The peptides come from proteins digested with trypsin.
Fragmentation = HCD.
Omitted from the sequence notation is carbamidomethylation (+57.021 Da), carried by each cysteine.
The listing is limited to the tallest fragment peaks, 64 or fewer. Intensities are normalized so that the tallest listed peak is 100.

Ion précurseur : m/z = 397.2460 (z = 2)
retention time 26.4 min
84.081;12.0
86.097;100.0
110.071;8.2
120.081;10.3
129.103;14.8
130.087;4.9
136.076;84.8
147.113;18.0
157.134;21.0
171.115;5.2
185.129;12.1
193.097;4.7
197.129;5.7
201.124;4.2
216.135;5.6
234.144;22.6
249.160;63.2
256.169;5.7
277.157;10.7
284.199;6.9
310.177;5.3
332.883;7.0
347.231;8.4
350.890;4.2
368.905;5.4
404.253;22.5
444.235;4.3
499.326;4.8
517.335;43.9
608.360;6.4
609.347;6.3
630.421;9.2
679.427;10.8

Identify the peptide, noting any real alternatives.
YIIGLSK
Certainty: almost certain

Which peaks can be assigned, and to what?
m/z 84.081: imm K-NH3
m/z 86.097: imm L/I
m/z 129.103: y1-H2O
m/z 130.087: y1-NH3
m/z 136.076: imm Y
m/z 147.113: y1
m/z 171.115: internal-IG
m/z 201.124: internal-LS
m/z 216.135: y2-H2O
m/z 234.144: y2
m/z 249.160: a2
m/z 277.157: b2
m/z 284.199: internal-IIG
m/z 347.231: y3
m/z 404.253: y4
m/z 499.326: y5-H2O
m/z 517.335: y5
m/z 630.421: y6